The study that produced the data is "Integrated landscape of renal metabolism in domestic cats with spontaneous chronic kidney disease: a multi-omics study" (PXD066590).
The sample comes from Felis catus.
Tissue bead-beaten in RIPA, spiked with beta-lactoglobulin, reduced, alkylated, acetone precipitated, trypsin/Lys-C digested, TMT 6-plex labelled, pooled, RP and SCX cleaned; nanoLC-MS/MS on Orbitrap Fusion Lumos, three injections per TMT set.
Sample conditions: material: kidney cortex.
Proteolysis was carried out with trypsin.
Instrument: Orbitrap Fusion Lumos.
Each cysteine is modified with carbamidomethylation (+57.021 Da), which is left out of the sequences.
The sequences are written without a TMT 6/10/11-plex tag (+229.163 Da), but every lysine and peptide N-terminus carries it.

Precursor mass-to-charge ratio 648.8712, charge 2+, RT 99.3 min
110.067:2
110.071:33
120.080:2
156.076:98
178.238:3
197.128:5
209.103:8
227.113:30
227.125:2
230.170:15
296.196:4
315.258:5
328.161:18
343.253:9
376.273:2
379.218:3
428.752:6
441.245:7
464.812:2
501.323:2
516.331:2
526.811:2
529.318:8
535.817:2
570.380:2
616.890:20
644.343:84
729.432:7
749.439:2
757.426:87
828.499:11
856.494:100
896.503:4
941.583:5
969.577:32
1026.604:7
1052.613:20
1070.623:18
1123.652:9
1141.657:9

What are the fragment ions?
156.076,y1 +H
227.113,y2 +A
328.161,y3 +T
441.245,y4 +I
343.253,b1 +I
529.318,b3 +GE
644.343,b4 +D
757.426,b5 +I
856.494,b6 +V
969.577,b7 +I
1070.623,b8 +T
1141.657,b9 +A
209.103,y2-H2O
1052.613,b8-H2O
1123.652,b9-H2O
315.258,a1
501.323,a3
729.432,a5
828.499,a6
941.583,a7
110.071,H immonium
230.170,cleaved tag

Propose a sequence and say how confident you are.
1) IGEDIVITAH (0.99)

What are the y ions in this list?
y1, y2, y3 and y4.

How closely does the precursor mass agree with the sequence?
The m/z calculates to 648.8717, so the error is -0.7 ppm.

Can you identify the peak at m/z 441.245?
m/z 441.245 is identified as y4, representing the last 4 residues (ITAH), charge 1+.